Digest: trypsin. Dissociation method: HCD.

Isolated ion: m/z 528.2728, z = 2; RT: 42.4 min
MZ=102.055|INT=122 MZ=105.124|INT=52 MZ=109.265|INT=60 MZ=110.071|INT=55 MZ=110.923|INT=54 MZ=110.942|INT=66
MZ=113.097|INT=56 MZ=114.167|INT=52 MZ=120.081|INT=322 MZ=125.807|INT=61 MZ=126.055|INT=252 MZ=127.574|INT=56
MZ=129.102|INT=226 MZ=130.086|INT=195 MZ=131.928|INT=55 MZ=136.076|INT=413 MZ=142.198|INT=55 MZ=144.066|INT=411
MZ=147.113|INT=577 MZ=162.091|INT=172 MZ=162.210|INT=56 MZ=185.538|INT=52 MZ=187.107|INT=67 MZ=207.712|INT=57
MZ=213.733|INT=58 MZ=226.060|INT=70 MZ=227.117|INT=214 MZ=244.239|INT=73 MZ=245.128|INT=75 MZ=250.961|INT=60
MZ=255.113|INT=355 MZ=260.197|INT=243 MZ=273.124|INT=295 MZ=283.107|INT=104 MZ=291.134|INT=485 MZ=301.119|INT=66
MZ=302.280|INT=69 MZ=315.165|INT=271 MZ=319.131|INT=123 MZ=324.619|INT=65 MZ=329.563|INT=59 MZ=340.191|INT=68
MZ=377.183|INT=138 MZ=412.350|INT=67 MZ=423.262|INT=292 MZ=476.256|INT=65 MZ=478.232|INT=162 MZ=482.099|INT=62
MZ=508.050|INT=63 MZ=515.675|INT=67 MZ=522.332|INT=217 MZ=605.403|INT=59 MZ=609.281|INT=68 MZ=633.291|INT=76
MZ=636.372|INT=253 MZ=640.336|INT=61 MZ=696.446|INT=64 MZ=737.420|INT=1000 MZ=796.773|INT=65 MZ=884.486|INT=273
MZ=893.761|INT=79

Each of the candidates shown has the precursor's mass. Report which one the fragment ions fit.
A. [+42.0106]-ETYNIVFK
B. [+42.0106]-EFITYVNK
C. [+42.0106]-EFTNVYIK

C
b and y ions matched to peaks: 2 for A, 4 for B and 9 for C.

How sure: 0.99
Assigned peaks:
147.11 → y1
260.20 → y2
423.26 → y3
522.33 → y4
636.37 → y5
737.42 → y6
884.49 → y7
319.13 → b2
633.29 → b5
129.10 → y1-H2O
130.09 → y1-NH3
301.12 → b2-H2O
144.07 → a1
291.13 → a2
315.17 → int TNV
377.18 → int NVY
478.23 → int TNVY
102.06 → E immonium
120.08 → F immonium
136.08 → Y immonium